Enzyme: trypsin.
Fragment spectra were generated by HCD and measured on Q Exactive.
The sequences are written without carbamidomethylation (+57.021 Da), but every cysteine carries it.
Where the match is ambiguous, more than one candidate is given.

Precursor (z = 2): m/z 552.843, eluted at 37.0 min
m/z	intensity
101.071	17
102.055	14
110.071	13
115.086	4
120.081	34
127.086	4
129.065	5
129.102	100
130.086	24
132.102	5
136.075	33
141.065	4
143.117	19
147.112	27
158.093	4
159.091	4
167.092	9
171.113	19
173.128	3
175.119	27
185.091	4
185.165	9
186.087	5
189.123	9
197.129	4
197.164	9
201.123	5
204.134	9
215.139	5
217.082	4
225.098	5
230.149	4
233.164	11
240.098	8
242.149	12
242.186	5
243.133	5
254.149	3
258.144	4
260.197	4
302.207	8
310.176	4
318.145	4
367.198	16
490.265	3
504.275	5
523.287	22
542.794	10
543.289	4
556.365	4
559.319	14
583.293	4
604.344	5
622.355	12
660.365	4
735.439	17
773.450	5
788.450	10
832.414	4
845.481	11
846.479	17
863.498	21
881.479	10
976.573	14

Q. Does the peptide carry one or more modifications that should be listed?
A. None.

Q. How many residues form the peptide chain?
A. 10 residues.

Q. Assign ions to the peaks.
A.
147.112  y(1)
310.176  y(2)
367.198  y(3)
523.287  y(5)
622.355  y(6)
735.439  y(7)
863.498  y(8)
976.573  y(9)
242.186  b(2)
129.102  y(1)-H2O
130.086  y(1)-NH3
101.071  imm. Q
136.075  imm. Y

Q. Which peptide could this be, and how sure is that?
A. KLQLVGVGYK (0.99)

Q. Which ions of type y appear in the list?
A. y1, y2, y3, y5, y6, y7, y8 and y9.